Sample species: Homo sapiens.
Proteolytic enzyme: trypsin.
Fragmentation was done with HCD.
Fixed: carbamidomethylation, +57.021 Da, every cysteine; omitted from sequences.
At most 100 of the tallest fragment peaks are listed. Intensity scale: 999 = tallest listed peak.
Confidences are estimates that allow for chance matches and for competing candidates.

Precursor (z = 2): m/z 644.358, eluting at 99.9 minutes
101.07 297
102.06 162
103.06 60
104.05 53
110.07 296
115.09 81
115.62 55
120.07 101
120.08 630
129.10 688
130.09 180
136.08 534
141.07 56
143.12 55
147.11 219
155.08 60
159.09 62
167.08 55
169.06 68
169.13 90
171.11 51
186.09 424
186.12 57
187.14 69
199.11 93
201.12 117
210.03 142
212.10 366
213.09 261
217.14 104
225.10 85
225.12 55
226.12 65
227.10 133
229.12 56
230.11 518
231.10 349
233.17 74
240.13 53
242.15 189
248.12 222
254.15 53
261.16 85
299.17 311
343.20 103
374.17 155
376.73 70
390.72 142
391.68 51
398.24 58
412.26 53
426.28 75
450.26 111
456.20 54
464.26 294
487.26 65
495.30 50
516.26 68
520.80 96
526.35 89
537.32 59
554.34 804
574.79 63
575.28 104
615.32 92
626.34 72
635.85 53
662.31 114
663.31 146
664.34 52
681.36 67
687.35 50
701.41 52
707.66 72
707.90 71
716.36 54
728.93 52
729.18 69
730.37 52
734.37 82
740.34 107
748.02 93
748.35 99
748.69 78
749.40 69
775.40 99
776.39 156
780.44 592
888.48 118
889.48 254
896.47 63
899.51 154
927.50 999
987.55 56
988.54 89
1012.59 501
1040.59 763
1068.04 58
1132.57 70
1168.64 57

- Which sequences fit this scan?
  VARVQPEFLQT
ID confidence: very strong, 99%

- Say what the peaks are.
  101.07 is Imm-Q | 102.06 is y1-H2O | 120.07 is y1 | 120.08 is Imm-F | 143.12 is a2 | 171.11 is b2 | 230.11 is y2-H2O | 231.10 is y2-NH3 | 248.12 is y2 | 343.20 is y3-H2O | 374.17 is internal-PEF | 390.72 is b7^2 | 426.28 is b4 | 464.26 is b8^2 | 487.26 is internal-PEFL | 520.80 is b9^2 | 526.35 is a5 | 537.32 is b5-NH3 | 554.34 is b5 | 716.36 is y6-H2O | 734.37 is y6 | 780.44 is b7 | 899.51 is a8 | 927.50 is b8 | 1012.59 is a9 | 1040.59 is b9 | 1168.64 is b10